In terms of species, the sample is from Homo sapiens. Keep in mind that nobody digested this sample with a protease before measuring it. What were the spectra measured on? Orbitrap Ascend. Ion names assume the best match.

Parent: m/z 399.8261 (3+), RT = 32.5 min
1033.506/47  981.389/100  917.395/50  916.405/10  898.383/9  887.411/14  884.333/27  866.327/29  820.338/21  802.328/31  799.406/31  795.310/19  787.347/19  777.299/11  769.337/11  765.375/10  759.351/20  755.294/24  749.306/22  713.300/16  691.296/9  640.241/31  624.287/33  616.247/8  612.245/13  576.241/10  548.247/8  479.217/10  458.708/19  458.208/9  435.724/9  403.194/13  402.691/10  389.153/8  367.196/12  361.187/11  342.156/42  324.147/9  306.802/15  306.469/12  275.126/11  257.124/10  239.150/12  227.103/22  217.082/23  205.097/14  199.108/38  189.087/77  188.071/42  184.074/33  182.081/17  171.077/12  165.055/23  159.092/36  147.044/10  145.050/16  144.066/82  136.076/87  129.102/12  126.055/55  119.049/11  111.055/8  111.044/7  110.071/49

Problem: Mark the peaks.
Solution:
- 205.097: y1
- 342.156: y2
- 479.217: y3
- 755.294: y5
- 884.333: y6
- 981.389: y7
- 217.082: b2
- 324.147: y2-H2O
- 691.296: y5-CH4SO
- 820.338: y6-CH4SO
- 866.327: y6-H2O
- 917.395: y7-CH4SO
- 189.087: a2
- 640.241: internal-PEEM[Oxidation]H
- 777.299: internal-PEEM[Oxidation]HH
- 110.071: H immonium
- 159.092: W immonium

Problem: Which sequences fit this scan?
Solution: DTPEEM[Oxidation]HHW
P(correct): 99%